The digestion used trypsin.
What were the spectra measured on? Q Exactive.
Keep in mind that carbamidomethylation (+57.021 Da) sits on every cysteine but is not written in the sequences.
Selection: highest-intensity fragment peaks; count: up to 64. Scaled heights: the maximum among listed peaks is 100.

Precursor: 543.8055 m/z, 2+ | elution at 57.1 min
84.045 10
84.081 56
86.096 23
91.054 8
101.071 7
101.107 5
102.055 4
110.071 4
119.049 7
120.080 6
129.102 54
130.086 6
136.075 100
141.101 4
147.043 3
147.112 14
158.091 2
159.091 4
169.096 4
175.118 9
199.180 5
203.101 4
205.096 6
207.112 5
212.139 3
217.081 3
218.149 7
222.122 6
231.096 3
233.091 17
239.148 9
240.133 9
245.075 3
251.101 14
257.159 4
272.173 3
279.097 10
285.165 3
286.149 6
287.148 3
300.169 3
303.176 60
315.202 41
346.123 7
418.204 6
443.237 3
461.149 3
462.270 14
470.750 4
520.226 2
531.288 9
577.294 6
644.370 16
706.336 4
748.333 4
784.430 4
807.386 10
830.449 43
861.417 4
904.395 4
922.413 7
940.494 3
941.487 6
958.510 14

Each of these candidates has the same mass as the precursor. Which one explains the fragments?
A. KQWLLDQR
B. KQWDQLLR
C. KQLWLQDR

Answer: A

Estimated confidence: 99%
What each peak is: Imm-Q-NH3 84.05; Imm-K-NH3 84.08; Imm-L/I 86.10; Imm-Q 101.07; a1 101.11; y1-NH3 158.09; Imm-W 159.09; y1 175.12; b2-H2O 239.15; b2-NH3 240.13; b2 257.16; y2-H2O 285.17; y2-NH3 286.15; y2 303.18; y3 418.20; b3 443.24; y7-H2O²⁺ 470.75; y4 531.29; y5 644.37; b6 784.43; y6 830.45; y7-H2O 940.49; y7-NH3 941.49; y7 958.51